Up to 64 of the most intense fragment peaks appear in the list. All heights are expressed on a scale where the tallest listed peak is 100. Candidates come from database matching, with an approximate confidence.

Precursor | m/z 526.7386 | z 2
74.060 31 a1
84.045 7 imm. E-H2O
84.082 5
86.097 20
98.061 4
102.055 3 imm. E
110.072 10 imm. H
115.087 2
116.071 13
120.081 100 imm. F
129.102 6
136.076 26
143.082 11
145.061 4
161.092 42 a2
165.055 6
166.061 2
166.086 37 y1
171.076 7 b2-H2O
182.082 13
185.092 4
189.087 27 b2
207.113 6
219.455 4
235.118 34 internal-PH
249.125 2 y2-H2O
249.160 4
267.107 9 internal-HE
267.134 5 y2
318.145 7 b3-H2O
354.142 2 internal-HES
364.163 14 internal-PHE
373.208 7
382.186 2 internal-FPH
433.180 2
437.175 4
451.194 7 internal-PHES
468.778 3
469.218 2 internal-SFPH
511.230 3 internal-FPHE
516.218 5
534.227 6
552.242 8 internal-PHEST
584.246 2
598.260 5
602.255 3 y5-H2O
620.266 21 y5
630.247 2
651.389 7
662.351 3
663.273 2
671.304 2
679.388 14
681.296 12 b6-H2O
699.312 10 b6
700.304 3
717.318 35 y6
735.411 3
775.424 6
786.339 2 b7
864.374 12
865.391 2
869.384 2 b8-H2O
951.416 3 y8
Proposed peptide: TSFPHESTF
ID confidence: 99%
Lower-ranked matches: n/a
Elemental formula: C48H65N11O16
Theoretical neutral mass: 1051.4611 Da
Error: +1.5 ppm
Matched intensity: 67%
Backbone bonds with an ion: 7 of 8
Species: Homo sapiens
Order not fixed by the main ion series: H5-E6

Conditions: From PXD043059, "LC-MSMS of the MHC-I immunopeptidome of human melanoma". Species: Homo sapiens. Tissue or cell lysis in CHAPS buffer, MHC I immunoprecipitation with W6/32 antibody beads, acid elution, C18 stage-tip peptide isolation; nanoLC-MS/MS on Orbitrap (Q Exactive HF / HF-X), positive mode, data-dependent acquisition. Experimental condition: extract: MHC class I immunoprecipitated peptides. These are peptides measured without any protease digest.